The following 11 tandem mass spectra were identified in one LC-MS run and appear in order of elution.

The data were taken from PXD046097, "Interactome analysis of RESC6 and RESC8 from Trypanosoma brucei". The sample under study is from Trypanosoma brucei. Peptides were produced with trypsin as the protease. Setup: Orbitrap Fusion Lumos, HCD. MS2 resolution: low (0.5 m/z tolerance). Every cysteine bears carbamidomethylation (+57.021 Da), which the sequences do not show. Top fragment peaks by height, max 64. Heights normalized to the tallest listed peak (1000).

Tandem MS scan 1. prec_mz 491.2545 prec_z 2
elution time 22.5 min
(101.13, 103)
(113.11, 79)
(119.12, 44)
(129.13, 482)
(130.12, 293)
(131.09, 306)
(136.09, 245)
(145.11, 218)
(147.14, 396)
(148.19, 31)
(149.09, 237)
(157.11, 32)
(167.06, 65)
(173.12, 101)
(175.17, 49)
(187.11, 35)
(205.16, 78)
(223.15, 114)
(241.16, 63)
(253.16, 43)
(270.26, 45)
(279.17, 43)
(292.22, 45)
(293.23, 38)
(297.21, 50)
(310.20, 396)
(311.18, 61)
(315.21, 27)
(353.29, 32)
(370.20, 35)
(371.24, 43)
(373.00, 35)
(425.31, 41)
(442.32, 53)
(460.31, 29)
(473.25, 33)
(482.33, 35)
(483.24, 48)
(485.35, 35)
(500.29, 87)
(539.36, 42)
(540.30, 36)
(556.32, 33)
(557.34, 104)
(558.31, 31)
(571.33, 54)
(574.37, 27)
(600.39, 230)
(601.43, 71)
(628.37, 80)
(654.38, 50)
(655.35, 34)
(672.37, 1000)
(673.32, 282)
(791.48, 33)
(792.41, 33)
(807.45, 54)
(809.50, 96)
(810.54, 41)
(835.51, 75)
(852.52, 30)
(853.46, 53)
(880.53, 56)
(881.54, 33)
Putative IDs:
- TALRDDYK: 99%
Elemental formula: C42H68N12O15
Protein match: Uncharacterized protein (Tb03.25B21.124, Q57XJ6)
Annotated peaks: 672.37 b6+, 129.13 y1-H2O+, 147.14 y1+, 310.20 y2+, 673.32 b6+ isotope, 136.09 immonium Y, 145.11 a2+, 557.34 b5+, 173.12 b2+, 809.50 y6+, 835.51 b7+, 880.53 y7+, 807.45 a7+, 442.32 b4+, 654.38 b6-H2O+, 292.22 y2-H2O+, 539.36 b5-H2O+, 810.54 y6+ isotope, 791.48 y6-H2O+, 881.54 y7+ isotope, 558.31 b5+ isotope

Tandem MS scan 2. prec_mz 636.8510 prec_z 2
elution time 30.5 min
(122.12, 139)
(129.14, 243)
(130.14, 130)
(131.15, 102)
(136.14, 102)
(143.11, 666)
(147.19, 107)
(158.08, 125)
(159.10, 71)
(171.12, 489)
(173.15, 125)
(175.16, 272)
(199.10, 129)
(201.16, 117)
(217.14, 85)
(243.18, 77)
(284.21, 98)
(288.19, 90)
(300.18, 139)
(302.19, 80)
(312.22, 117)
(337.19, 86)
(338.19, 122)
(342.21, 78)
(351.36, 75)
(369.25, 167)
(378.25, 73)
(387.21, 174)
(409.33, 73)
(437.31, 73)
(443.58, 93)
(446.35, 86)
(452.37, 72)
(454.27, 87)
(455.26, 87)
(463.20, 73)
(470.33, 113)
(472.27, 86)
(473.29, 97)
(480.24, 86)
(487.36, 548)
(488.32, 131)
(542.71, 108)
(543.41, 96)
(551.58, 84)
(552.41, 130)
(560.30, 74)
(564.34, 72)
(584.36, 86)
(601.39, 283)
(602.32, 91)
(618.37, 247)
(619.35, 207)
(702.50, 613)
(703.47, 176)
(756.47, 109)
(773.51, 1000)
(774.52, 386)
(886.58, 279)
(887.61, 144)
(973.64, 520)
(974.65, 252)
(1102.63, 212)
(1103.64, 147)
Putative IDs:
- GLESLATNPSKR: 99%
Elemental formula: C53H93N17O19
Protein match: Large ribosomal subunit protein uL15/eL18 domain-containing protein (Tb05.6E7.1030, Q57U68)
Annotated peaks: 773.51 y7+, 143.11 a2+, 702.50 y6+, 487.36 y4+, 973.64 y9+, 171.12 b2+, 774.52 y7+ isotope, 601.39 y5+, 886.58 y8+, 175.16 y1+, 974.65 y9+ isotope, 1102.63 y10+, 703.47 y6+ isotope, 387.21 b4+, 369.25 b4-H2O+, 1103.64 y10+ isotope, 887.61 y8+ isotope, 300.18 b3+, 488.32 y4+ isotope, 470.33 y4-NH3+, 756.47 y7-NH3+, 602.32 y5+ isotope, 584.36 y5-NH3+, 472.27 a5+, 378.25 y7-H2O++

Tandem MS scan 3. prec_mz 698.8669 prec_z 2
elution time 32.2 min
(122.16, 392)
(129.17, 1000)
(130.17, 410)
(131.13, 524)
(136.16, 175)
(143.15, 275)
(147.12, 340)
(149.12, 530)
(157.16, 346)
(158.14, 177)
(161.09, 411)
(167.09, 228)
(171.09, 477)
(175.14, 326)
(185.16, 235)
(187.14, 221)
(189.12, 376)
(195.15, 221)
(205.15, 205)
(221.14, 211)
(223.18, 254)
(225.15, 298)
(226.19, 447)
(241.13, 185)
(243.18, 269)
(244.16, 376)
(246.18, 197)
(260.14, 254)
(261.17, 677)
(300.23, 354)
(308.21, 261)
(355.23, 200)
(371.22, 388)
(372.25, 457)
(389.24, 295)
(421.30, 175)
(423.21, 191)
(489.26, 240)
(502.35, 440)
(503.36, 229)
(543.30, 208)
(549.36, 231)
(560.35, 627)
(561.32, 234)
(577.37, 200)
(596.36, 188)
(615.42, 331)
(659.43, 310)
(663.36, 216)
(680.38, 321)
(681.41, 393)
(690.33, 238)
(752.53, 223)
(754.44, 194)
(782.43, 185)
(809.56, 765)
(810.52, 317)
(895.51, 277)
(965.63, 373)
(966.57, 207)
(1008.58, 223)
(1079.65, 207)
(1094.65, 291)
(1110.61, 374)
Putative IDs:
- STENGVGHLLQNK: 99%
Elemental formula: C58H97N19O21
Protein match: Uncharacterized protein (30M24.380, Q586P5)
Annotated peaks: 129.17 y1-H2O+, 809.56 y7+, 261.17 y2+, 171.09 b2-H2O+, 502.35 y4+, 161.09 a2+, 371.22 y3-H2O+, 189.12 b2+, 965.63 y9+, 300.23 b3-H2O+, 147.12 y1+, 615.42 y5+, 810.52 y7+ isotope, 389.24 y3+, 895.51 b9+, 243.18 y2-H2O+, 489.26 b5+, 752.53 y6+, 1008.58 b10+, 1079.65 y10+, 966.57 y9+ isotope, 782.43 b8+

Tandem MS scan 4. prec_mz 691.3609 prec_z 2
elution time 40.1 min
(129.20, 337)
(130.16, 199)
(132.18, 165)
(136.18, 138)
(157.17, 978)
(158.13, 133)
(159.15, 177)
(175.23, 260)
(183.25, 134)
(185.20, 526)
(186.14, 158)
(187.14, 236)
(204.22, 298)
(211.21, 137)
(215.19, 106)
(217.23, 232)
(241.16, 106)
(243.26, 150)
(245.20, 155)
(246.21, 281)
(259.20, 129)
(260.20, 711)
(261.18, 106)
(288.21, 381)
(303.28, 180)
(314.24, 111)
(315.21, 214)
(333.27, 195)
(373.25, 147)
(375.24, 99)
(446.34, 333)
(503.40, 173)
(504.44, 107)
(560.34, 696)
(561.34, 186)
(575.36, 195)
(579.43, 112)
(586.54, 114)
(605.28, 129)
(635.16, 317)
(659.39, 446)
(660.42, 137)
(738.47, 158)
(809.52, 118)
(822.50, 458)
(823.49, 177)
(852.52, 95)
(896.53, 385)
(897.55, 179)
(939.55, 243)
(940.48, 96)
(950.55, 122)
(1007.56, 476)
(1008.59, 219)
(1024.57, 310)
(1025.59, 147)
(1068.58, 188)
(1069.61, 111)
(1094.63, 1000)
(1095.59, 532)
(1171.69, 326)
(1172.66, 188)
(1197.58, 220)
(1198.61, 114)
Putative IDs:
- LPFQSTEFEKR: 99%
Elemental formula: C63H96N16O19
Protein match: LysM domain-containing protein (Tb05.45E22.300, Q57Z45)
Annotated peaks: 157.17 y1-H2O+, 896.53 y7+, 1171.69 y9+, 635.16 y10++, 1024.57 y8+, 175.23 y1+, 1172.66 y9+ isotope, 303.28 y2+, 897.55 y7+ isotope, 1025.59 y8+ isotope, 211.21 b2+, 183.25 a2+, 950.55 b8+, 809.52 y6+, 586.54 y9++, 579.43 y4+

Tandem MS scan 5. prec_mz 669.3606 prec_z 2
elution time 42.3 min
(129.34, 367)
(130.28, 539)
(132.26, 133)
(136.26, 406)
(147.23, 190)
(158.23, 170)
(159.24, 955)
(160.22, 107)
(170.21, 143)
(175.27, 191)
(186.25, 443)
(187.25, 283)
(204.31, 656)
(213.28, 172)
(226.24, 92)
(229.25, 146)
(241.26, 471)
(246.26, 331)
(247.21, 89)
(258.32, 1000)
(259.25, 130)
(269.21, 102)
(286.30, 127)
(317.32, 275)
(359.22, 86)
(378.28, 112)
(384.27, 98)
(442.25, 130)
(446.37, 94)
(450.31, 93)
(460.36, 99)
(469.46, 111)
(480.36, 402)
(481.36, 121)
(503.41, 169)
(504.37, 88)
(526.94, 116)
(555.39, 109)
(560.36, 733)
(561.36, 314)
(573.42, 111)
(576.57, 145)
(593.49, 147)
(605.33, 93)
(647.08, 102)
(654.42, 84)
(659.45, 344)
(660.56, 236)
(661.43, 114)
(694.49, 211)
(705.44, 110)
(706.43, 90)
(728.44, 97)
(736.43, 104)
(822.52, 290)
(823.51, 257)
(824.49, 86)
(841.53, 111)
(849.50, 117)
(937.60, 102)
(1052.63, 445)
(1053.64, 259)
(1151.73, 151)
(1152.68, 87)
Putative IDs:
- WVDDKTIYLGK: 99%
Elemental formula: C63H96N14O18
Protein match: Reiske iron-sulfur protein, mitochondrial (Tb09.211.4700, Q38D40)
Annotated peaks: 258.32 a2+, 204.31 y2+, 1052.63 y9+, 186.25 y2-H2O+, 136.26 immonium Y, 480.36 y4+, 822.52 y7+, 317.32 y3+, 1053.64 y9+ isotope, 694.49 y6+, 147.23 y1+, 1151.73 y10+, 593.49 y5+, 576.57 y10++, 286.30 b2+, 481.36 y4+ isotope, 526.94 y9++, 469.46 y8++, 841.53 b7-NH3+, 937.60 y8+, 728.44 b6-NH3+, 1152.68 y10+ isotope

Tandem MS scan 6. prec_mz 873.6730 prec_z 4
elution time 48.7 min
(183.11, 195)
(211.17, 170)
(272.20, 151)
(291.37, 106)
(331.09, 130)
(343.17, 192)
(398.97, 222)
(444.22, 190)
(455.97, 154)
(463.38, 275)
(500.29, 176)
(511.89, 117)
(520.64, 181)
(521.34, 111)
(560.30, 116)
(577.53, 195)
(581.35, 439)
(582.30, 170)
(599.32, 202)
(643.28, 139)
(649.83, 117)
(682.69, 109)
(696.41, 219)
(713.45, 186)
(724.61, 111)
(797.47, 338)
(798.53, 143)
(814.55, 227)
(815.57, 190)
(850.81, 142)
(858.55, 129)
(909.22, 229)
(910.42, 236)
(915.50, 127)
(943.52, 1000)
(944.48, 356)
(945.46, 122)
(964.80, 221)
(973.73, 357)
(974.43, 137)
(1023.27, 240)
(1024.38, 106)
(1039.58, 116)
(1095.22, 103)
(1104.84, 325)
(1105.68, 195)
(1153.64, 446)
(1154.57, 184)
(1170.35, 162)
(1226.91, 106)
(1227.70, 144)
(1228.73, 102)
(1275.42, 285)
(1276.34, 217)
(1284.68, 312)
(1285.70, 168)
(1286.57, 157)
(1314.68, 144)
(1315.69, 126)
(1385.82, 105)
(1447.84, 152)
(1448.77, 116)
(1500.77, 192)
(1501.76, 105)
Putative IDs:
- RLDDVNTEPLMYVETSKDASSTELTDHTAPR: 99%
Elemental formula: C146H235N41O56S
Protein match: Uncharacterized protein (Tb11.39.0010, Q386X1)
Annotated peaks: 943.52 b8+, 1153.64 b10+, 581.35 y5+, 973.73 y18++, 944.48 b8+ isotope, 797.47 y7+, 1104.84 y20++, 1284.68 b11+, 1275.42 y23++, 1023.27 y19++, 910.42 y8+, 909.22 y17++, 814.55 b7+, 696.41 y6+, 599.32 b5+, 577.53 b10++, 1500.77 y14+, 343.17 y3+, 444.22 y4+, 713.45 b6+, 1154.57 b10+ isotope, 500.29 b4+, 1285.70 b11+ isotope, 1170.35 y21++, 455.97 y8++, 272.20 y2+, 1227.70 y11+, 1314.68 y12+, 798.53 y7+ isotope, 850.81 y23+++, 858.55 y16++, 915.50 a8+, 1315.69 y12+ isotope, 1039.58 y9+, 724.61 b12++, 682.69 y19+++, 291.37 y5++ or b5-H2O++, 1226.91 y22++ or b22++, 1501.76 y14+ isotope, 1385.82 y13+, 1228.73 y11+ isotope

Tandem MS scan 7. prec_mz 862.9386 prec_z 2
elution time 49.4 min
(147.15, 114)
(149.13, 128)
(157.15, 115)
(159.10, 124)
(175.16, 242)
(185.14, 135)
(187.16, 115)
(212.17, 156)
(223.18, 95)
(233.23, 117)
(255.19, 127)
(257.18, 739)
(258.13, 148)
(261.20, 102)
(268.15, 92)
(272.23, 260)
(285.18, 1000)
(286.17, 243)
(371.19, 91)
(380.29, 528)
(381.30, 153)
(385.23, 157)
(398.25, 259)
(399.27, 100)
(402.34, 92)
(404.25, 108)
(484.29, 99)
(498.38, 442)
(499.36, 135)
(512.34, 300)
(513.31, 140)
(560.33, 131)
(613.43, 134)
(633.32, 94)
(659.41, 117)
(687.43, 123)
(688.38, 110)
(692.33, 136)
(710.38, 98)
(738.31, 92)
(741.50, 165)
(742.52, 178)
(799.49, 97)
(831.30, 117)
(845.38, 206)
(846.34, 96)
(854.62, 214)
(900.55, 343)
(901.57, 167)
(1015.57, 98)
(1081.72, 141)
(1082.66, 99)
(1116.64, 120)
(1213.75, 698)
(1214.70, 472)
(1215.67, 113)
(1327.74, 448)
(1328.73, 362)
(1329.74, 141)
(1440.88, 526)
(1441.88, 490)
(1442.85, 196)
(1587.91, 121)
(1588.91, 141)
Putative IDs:
- HFINPTDSAEDIIPR: 99%
Elemental formula: C76H117N21O25
Protein match: Trypanosoma Tc-38 (p38) protein domain-containing protein (Tb10.70.3030, Q38BH8)
Annotated peaks: 285.18 b2+, 257.18 a2+, 1213.75 y11+, 380.29 b3-H2O+, 1440.88 y13+, 1441.88 y13+ isotope, 1214.70 y11+ isotope, 1327.74 y12+, 498.38 y4+, 1328.73 y12+ isotope, 900.55 y8+, 512.34 b4+, 272.23 y2+, 398.25 b3+, 175.16 y1+, 742.52 y6+, 901.57 y8+ isotope, 385.23 y3+, 381.30 b3-H2O+ isotope, 1588.91 y14+ isotope, 692.33 b6-H2O+, 499.36 y4+ isotope, 613.43 y5+, 255.19 y2-NH3+, 1587.91 y14+, 1116.64 y10+, 157.15 y1-H2O+, 484.29 a4+, 710.38 b6+, 1015.57 y9+

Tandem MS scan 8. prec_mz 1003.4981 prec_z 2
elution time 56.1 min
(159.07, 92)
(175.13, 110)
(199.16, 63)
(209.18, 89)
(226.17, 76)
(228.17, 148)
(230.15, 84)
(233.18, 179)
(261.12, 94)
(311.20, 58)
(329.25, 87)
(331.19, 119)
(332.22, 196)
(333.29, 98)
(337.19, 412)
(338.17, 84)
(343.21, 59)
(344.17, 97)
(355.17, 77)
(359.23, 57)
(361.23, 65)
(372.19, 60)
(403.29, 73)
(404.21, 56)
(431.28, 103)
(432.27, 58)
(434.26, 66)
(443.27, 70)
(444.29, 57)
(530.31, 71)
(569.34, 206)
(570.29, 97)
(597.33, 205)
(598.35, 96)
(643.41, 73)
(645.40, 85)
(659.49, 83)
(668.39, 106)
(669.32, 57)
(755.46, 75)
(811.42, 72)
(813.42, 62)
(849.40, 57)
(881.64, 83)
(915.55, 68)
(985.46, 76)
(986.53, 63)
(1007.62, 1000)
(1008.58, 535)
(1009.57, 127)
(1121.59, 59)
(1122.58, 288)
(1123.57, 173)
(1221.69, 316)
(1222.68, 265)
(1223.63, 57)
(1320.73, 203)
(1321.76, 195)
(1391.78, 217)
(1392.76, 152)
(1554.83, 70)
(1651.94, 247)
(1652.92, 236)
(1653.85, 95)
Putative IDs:
- EPQPYAVVDPVYCEALR: 99%
Elemental formula: C90H136N22O28S
Protein match: Large ribosomal subunit protein uL29m (Tb09.160.5240, Q38EM7)
Annotated peaks: 1007.62 y8+, 1008.58 y8+ isotope, 337.19 b3-H2O+, 1221.69 y10+, 1122.58 y9+, 1222.68 y10+ isotope, 1651.94 y14+, 1652.92 y14+ isotope, 1391.78 y12+, 597.33 b5-H2O+, 1320.73 y11+, 1321.76 y11+ isotope, 1123.57 y9+ isotope, 1392.76 y12+ isotope, 175.13 y1+, 668.39 b6-H2O+, 209.18 b2-H2O+, 881.64 y15-H2O++, 355.17 b3+, 811.42 y6+, 1554.83 y13+, 434.26 b4-H2O+, 199.16 a2+, 359.23 y3+

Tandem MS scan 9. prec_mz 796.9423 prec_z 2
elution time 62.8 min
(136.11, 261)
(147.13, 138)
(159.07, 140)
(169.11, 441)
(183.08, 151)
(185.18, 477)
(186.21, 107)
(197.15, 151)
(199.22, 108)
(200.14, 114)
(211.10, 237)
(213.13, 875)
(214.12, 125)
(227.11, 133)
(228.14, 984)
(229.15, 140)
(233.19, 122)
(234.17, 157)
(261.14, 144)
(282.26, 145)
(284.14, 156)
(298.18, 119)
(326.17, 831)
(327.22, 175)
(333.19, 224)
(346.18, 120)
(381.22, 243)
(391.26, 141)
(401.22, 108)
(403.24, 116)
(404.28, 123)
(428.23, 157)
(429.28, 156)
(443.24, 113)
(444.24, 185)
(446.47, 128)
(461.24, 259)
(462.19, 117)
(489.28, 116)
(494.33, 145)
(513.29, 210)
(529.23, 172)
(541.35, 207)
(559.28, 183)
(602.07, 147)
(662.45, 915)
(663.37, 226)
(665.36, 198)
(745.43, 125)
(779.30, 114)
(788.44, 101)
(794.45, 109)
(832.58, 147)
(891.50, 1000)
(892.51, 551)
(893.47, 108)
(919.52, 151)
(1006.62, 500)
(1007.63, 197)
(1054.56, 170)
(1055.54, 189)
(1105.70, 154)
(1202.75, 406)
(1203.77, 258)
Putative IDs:
- LNYPVSSGIPALFSK: 99%
Elemental formula: C75H117N17O21
Protein match: Superoxide dismutase, putative (Tb06.4F7.290, Q586A1)
Annotated peaks: 228.14 b2+, 662.45 y6+, 1006.62 y10+, 1202.75 y12+, 136.11 immonium Y, 1203.77 y12+ isotope, 381.22 y3+, 211.10 b2-NH3+, 663.37 y6+ isotope, 1007.63 y10+ isotope, 559.28 a5+, 234.17 y2+, 1105.70 y11+, 919.52 y9+, 602.07 y12++, 832.58 y8+, 494.33 y4+, 391.26 b3+, 147.13 y1+, 200.14 a2+

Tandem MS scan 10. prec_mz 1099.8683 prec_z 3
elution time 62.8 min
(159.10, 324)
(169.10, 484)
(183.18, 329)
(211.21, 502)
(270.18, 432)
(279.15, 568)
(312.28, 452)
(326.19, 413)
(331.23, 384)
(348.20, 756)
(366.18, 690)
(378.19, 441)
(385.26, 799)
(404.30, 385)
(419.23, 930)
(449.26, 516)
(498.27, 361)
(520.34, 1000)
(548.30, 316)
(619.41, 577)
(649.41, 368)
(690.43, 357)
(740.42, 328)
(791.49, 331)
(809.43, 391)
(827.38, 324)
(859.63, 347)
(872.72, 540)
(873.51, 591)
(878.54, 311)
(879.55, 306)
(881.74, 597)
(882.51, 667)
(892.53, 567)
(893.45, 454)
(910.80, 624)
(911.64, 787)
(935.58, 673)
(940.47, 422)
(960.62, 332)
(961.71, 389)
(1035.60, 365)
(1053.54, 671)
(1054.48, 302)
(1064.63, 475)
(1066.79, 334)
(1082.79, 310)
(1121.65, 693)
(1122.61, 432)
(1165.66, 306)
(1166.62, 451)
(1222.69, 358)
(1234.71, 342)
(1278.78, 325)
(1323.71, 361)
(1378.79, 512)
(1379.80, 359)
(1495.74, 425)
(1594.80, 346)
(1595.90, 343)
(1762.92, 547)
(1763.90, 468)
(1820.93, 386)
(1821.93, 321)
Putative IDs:
- IISSFSCEEIPLTPLDGDTTGEGSTAVTGGASK: 99%
Elemental formula: C139H225N35O55S
Protein match: Uncharacterized protein (Tb08.5H5.720, Q57UI2)
Annotated peaks: 520.34 y6+, 419.23 y5+, 1121.65 y13+, 935.58 y11+, 1053.54 b9+, 619.41 y7+, 1064.63 y12+, 1166.62 b10+, 1122.61 y13+ isotope, 1495.74 y17+, 961.71 y21++, 1820.93 y20+, 1323.71 y15+, 1222.69 y14+, 690.43 y8+, 1066.79 y23++, 791.49 y9+, 1821.93 y20+ isotope, 548.30 b5+, 878.54 y10+, 1054.48 b9+ isotope

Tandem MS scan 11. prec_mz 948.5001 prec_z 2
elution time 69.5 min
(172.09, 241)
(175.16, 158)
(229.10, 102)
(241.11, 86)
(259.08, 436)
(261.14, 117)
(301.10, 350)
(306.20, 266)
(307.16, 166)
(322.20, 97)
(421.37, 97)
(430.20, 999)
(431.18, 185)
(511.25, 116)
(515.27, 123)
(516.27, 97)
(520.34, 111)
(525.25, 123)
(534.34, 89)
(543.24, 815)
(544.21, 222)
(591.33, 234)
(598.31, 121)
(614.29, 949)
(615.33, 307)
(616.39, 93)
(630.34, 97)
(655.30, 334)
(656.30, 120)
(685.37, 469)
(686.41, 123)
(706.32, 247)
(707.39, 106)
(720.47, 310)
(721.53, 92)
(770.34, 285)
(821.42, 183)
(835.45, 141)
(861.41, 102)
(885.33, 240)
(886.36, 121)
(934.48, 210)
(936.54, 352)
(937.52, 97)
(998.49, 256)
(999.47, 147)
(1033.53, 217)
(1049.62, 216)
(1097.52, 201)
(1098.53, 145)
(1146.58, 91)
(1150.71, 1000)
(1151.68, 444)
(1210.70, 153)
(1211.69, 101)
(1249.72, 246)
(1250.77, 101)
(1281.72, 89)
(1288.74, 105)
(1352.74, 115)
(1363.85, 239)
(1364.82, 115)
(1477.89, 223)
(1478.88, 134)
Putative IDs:
- SAFLNNVTITDAEVVFR: 99%
Elemental formula: C85H134N22O27
Protein match: DNA-directed DNA polymerase (Tb11.02.0770, Q386I5)
Annotated peaks: 1150.71 y10+, 1151.68 y10+ isotope, 936.54 y8+, 720.47 y6+, 306.20 b3+, 1249.72 y11+, 1363.85 y12+, 1477.89 y13+, 1049.62 y9+, 175.16 y1+, 835.45 y7+, 1478.88 y13+ isotope, 525.25 y9++, 515.27 b5-H2O+, 1364.82 y12+ isotope, 520.34 y4+, 1250.77 y11+ isotope, 421.37 y3+, 937.52 y8+ isotope, 630.34 b6-NH3+, 322.20 y2+, 721.53 y6+ isotope